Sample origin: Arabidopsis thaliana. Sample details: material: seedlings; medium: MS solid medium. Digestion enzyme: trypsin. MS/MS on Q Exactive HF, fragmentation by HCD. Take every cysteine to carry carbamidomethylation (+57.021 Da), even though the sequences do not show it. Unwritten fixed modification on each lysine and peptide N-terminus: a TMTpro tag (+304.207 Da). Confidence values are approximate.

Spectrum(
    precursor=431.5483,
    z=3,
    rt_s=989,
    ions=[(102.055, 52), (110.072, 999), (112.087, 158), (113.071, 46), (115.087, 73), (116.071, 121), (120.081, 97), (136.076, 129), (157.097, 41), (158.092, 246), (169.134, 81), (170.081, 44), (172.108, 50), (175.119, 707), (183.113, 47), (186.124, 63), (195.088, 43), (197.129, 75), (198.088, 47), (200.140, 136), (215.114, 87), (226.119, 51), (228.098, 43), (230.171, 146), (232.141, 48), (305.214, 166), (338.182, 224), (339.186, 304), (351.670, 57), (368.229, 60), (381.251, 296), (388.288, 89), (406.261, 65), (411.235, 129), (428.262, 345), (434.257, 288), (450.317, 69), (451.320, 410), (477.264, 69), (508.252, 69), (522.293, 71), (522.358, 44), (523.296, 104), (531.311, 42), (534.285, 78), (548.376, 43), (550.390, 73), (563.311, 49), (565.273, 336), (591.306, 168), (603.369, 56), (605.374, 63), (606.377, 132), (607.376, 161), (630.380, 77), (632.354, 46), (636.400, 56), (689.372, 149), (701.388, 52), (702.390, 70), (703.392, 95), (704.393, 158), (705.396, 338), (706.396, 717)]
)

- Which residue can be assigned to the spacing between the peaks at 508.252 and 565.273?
  A gap of 57.021 fits glycine (G), residue mass 57.021.

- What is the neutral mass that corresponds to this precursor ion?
  1291.623 Da, where the mass equals 3 times (m/z − 1.00728).

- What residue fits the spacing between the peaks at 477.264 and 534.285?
  The gap amounts to 57.021; the matching residue is glycine (G) at residue mass 57.021.

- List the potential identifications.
  #1 GDGGHGGFER [99%]

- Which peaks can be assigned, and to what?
  110.07 -> imm H, 175.12 -> y1, 565.27 -> y5, 158.09 -> y1-NH3, 591.31 -> b4, 305.21 -> intact tag, 112.09 -> imm R-NH3, 120.08 -> imm F, 534.29 -> b3, 508.25 -> y4, 477.26 -> b2, 351.67 -> y6(2+), 102.06 -> imm E, 226.12 -> y3(2+), 563.31 -> a4

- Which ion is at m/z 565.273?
  m/z 565.273 is identified as y5, representing the last 5 residues (GGFER), charge 1+.